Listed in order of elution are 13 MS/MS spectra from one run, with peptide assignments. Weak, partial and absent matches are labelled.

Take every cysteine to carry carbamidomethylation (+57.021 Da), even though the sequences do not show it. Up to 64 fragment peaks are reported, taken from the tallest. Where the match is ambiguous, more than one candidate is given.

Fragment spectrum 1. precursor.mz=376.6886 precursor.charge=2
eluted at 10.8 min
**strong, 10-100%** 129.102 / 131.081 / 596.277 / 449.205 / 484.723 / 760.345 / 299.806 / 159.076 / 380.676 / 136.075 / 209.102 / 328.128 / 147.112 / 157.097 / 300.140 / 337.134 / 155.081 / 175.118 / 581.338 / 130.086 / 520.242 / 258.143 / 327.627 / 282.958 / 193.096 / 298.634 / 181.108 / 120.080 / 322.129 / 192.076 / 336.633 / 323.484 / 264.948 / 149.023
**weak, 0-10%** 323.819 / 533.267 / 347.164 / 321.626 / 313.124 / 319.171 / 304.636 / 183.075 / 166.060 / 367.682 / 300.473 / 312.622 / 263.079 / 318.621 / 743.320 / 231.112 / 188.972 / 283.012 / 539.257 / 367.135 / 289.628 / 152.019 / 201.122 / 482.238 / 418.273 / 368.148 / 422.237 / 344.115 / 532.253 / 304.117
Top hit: GVGGYGSR
Confidence: 0.80
Peak identities: 129.102 a2 | 596.277 y6 | 136.075 imm Y | 157.097 b2 | 175.118 y1 | 319.171 y3 | 367.682 parent-H2O²⁺ | 539.257 y5 | 482.238 y4

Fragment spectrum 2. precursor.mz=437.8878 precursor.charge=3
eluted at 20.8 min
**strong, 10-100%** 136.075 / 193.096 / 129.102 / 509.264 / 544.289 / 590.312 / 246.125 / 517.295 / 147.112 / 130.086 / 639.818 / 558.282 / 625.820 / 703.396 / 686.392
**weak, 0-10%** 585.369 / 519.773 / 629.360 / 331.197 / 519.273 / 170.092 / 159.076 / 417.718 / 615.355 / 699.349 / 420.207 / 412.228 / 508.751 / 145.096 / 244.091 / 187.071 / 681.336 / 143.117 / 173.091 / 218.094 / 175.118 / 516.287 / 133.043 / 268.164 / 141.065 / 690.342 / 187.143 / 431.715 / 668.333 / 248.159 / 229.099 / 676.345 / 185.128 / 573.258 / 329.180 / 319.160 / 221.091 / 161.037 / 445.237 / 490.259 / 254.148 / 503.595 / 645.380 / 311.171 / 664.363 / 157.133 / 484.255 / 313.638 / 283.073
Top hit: CIAGSHAVNGVAR
Confidence: 0.90
Mass error: -7.4 ppm
Peak identities: 246.125 a2 | 686.392 y7 | 519.773 y11²⁺ | 615.355 y6 | 412.228 y8²⁺ | 175.118 y1 | 516.287 y5 | 133.043 a1 | 484.255 y10²⁺ | 313.638 b6²⁺

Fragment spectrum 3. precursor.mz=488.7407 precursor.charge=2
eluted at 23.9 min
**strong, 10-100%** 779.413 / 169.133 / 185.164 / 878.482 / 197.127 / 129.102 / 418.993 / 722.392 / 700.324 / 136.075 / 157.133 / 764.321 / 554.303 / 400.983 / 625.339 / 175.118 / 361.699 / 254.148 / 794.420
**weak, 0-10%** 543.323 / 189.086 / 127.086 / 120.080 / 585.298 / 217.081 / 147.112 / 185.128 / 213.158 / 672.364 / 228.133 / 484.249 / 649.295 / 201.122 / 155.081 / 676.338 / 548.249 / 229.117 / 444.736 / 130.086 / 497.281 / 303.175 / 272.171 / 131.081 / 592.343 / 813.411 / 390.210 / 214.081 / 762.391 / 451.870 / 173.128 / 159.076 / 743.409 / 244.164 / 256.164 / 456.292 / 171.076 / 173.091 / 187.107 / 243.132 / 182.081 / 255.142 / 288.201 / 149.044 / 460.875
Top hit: VLDTPEM[Oxidation]R
Confidence: 0.55
Could also be: VLDTP[Oxidation]EMR [0.15]
Peak identities, assuming the first: 185.164 a2 | 700.324 y6-CH4SO | 764.321 y6 | 175.118 y1 | 585.298 y5-CH4SO | 213.158 b2 | 484.249 y4-CH4SO | 649.295 y5 | 548.249 y4 | 813.411 y7-CH4SO

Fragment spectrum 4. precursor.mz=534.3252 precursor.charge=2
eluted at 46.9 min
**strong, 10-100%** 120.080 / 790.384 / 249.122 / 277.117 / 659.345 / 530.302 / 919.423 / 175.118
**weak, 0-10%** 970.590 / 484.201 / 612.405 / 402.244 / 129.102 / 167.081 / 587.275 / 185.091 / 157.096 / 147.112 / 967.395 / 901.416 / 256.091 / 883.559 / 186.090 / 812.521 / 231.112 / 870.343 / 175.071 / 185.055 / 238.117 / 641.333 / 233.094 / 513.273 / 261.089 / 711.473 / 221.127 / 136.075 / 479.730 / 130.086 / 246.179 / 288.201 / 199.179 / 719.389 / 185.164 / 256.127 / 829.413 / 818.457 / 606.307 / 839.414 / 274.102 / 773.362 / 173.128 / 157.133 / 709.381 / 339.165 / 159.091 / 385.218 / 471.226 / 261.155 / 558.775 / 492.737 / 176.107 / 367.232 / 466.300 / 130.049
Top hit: PSATVGPVIVK
Confidence: 0.90
Mass error: -2.6 ppm | Protein's organism: Mus musculus
Peak identities: 970.590 y10 | 612.405 y6 | 129.102 y1-H2O | 167.081 b2-H2O | 185.091 b2 | 157.096 a2 | 147.112 y1 | 883.559 y9 | 812.521 y8 | 238.117 b3-H2O | 711.473 y7 | 130.086 y1-NH3 | 246.179 y2 | 256.127 b3 | 709.381 b8 | 339.165 b4-H2O

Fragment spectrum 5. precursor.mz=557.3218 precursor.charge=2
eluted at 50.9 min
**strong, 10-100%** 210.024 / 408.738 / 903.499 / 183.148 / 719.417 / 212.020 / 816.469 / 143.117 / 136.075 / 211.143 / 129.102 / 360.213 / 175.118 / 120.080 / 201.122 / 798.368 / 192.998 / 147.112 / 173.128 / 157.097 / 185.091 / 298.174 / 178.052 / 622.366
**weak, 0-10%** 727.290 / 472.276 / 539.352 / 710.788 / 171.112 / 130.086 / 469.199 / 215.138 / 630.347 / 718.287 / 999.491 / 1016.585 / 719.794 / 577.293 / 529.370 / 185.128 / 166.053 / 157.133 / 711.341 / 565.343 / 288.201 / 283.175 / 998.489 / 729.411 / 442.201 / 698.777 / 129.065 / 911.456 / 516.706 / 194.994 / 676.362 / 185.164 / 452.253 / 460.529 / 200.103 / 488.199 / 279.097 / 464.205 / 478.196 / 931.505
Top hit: PISPPGPPVPR
Confidence: 0.99
Mass error: -4.6 ppm | Protein's organism: Mus musculus
Peak identities: 408.738 y8²⁺ | 903.499 y9 | 183.148 a2 | 719.417 y7 | 816.469 y8 | 211.143 b2 | 360.213 y7²⁺ | 175.118 y1 | 298.174 b3 | 622.366 y6 | 1016.585 y10 | 565.343 y5 | 283.175 y5²⁺ | 452.253 y9²⁺

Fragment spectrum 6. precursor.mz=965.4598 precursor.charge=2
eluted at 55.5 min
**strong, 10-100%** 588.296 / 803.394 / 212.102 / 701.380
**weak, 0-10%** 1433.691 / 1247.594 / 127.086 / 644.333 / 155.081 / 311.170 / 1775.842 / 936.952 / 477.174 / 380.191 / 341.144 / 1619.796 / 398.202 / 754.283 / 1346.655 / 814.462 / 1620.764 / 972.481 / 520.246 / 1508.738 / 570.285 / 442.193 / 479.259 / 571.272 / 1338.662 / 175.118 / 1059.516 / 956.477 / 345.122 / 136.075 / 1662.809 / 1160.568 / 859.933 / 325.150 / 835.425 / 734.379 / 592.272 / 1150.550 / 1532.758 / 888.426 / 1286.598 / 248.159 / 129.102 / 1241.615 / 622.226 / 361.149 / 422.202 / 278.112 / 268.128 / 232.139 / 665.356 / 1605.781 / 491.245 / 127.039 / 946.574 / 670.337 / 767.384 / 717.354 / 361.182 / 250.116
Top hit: GPP[Oxidation]GPP[Oxidation]GPP[Oxidation]GEQGLP[Oxidation]GIEGR
Confidence: 0.75
Peak identities: 803.394 y16²⁺ | 127.086 a2 | 644.333 y6 | 155.081 b2 | 1775.842 y18 | 936.952 y19²⁺ | 1508.738 y15 | 1338.662 y13 | 175.118 y1 | 1662.809 y17 | 325.150 b4 | 592.272 b7 | 888.426 y18²⁺ | 1286.598 b14 | 1241.615 y12 | 422.202 b5 | 268.128 b3 | 232.139 y2 | 1605.781 y16 | 361.182 y3 | 250.116 b3-H2O

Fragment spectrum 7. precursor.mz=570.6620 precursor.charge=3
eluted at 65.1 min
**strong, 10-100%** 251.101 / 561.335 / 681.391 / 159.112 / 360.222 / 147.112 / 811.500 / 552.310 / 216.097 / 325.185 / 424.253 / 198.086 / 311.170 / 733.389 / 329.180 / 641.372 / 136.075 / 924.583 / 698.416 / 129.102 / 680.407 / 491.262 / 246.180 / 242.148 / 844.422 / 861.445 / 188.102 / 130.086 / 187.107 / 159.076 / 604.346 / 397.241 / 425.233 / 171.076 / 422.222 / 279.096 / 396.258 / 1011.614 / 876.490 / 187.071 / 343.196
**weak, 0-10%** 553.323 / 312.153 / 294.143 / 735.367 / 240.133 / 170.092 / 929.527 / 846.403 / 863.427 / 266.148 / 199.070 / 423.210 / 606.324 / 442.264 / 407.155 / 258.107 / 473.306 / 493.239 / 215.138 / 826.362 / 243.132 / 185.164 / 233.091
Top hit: SVLEPAAIVEKPESIK
Confidence: 0.45
Peak identities: 159.112 a2 | 147.112 y1 | 641.372 y12²⁺ | 129.102 y1-H2O | 130.086 y1-NH3 | 187.107 b2 | 929.527 y8

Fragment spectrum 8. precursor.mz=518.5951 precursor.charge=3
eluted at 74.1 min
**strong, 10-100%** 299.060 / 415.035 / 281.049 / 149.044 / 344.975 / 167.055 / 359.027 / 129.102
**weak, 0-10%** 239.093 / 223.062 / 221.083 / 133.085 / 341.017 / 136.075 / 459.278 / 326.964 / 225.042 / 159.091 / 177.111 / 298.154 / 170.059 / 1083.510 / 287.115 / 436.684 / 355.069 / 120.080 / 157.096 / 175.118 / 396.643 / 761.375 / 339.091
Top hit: GVWKPETNEILHM
Confidence: 0.70
Peak identities: 129.102 a2 | 159.091 imm W | 1083.510 y9 | 287.115 y2 | 157.096 b2

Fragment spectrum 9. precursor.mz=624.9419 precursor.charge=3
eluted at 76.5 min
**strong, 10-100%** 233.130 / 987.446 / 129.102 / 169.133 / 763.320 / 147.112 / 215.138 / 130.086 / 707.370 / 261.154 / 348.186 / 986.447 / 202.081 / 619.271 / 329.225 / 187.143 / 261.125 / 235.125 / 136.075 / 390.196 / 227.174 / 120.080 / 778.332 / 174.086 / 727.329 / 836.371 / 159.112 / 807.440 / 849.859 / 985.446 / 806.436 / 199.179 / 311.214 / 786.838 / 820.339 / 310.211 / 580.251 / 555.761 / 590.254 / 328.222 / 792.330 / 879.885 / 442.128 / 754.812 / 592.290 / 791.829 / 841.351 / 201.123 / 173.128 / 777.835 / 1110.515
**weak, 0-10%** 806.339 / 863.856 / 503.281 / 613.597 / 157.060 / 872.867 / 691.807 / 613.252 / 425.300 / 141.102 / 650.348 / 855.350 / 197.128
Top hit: NSVNLSWQQPAFDGGSK plus a calcium ion in place of two protons (+37.947 Da), site not determined
Confidence: 0.40
Peak identities: 129.102 y1-H2O | 147.112 y1 | 130.086 y1-NH3 | 348.186 y4 | 202.081 b2 | 619.271 parent-NH3³⁺ | 120.080 imm F | 778.332 y14-NH3²⁺ | 174.086 a2 | 836.371 y15²⁺ | 786.838 y14²⁺ | 879.885 y16²⁺ | 777.835 y14-H2O²⁺

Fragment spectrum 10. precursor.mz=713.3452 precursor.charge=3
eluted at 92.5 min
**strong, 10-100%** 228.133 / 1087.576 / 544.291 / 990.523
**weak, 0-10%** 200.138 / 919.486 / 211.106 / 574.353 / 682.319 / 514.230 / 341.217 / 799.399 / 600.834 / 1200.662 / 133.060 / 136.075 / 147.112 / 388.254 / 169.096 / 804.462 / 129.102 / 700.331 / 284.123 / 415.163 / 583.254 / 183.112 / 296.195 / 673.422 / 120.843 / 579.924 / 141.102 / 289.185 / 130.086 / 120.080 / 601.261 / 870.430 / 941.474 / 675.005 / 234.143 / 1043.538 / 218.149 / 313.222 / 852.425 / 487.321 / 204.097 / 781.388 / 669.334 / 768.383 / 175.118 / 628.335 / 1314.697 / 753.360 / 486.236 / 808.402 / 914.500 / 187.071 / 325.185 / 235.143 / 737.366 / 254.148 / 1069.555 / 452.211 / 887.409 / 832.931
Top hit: DPFDKPSQPGELEILSISK, carrying a calcium ion in place of two protons (+37.947 Da) at an undetermined site
Confidence: 0.40
Peak identities: 682.319 b6-H2O | 147.112 y1 | 129.102 y1-H2O | 700.331 b6 | 130.086 y1-NH3 | 120.080 imm F | 675.005 y18³⁺ | 234.143 y2 | 768.383 y14²⁺ | 1069.555 y9 | 887.409 b16-H2O²⁺

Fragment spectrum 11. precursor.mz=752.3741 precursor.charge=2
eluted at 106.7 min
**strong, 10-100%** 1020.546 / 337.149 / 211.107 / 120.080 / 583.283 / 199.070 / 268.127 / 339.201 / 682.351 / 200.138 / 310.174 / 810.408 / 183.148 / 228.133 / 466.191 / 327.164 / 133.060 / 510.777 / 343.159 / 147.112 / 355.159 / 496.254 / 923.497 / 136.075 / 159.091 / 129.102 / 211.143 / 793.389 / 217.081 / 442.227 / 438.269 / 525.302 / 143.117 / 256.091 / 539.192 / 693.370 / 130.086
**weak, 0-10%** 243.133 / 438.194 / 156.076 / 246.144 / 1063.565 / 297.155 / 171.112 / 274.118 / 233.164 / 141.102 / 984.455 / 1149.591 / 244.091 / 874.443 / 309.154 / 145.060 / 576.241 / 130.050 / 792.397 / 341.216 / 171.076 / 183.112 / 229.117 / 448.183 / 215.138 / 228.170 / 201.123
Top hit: IN[Ammonia-loss]GSEPLQVSWYK
Confidence: 0.70
Peak identities: 1020.546 y8 | 337.149 b4-H2O | 211.107 b2 | 583.283 y4 | 199.070 SE-H2O internal | 268.127 b3 | 339.201 PLQ internal | 682.351 y5 | 200.138 QV-CO internal | 310.174 y2 | 810.408 y6 | 183.148 PL-CO internal | 228.133 QV internal | 466.191 b5-H2O | 327.164 a4 | 510.777 y8²⁺ | 147.112 y1 | 355.159 b4 | 496.254 y3 | 923.497 y7 | 136.075 imm Y | 159.091 imm W | 129.102 y1-H2O | 211.143 PL internal | 793.389 y6-NH3 | 217.081 SE internal | 438.269 PLQV internal | 525.302 PLQVS internal | 130.086 y1-NH3 | 274.118 SW internal | 1149.591 y9 | 145.060 GS internal | 792.397 y6-H2O | 341.216 LQV internal | 183.112 a2

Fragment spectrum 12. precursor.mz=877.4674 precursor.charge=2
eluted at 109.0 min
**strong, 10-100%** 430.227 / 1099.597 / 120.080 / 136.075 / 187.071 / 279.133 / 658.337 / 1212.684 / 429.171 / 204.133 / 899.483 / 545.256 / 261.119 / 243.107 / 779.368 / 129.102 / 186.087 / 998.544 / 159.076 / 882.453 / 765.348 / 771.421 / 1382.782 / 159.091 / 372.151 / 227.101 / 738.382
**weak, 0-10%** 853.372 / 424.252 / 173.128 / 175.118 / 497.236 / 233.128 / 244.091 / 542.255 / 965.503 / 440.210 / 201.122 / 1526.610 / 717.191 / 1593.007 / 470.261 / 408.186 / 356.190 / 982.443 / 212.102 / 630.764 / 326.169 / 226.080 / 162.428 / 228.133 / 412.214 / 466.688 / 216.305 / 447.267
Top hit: DAGQGLLTVQILDPEGK
Confidence: 0.99
Mass error: -3.2 ppm | Protein's organism: Mus musculus
Peak identities: 430.227 y4 | 1099.597 y10 | 187.071 b2 | 658.337 y6 | 1212.684 y11 | 429.171 b5 | 204.133 y2 | 899.483 y8 | 545.256 y5 | 243.107 GQG internal | 129.102 y1-H2O | 186.087 GQ internal | 998.544 y9 | 159.076 a2 | 882.453 y8-NH3 | 771.421 y7 | 1382.782 y13 | 372.151 b4 | 227.101 PE internal | 738.382 b8-H2O | 173.128 TV-CO internal | 244.091 b3 | 542.255 b6 | 965.503 b10-H2O | 201.122 TV internal | 470.261 QILD internal | 356.190 GQGL internal | 326.169 LDP internal | 226.080 b3-H2O | 228.133 VQ internal | 412.214 y4-H2O

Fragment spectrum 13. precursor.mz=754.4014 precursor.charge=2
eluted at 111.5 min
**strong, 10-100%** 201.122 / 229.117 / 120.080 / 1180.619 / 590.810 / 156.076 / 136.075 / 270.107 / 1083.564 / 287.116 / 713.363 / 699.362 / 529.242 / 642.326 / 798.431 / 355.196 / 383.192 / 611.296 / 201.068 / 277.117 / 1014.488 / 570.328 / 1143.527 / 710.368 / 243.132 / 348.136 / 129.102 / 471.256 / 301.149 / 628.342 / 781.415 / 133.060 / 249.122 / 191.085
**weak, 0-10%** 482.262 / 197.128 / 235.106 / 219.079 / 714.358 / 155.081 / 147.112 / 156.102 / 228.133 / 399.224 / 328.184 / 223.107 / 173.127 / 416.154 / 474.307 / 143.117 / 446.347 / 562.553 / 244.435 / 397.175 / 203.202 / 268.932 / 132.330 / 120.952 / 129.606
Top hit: DIVPGDIVEVAVGD[Dehydrated]K
Confidence: 0.85
Mass error: -3.1 ppm
Peak identities: 201.122 a2 | 229.117 b2 | 1180.619 y12 | 590.810 y12²⁺ | 270.107 PGD internal | 1083.564 y11 | 699.362 y7 | 798.431 y8 | 383.192 y4-NH3 | 611.296 PGDIVE internal | 570.328 y6 | 710.368 b7 | 129.102 y1-H2O | 471.256 y5 | 301.149 y3 | 781.415 y8-NH3 | 482.262 b5 | 197.128 VP internal | 155.081 PG internal | 147.112 y1 | 228.133 AVG internal | 399.224 VEVA internal | 328.184 b3

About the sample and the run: The biological material was derived from Mus musculus. Enzymatic digestion was performed using trypsin. Measured on Q Exactive HF (HCD).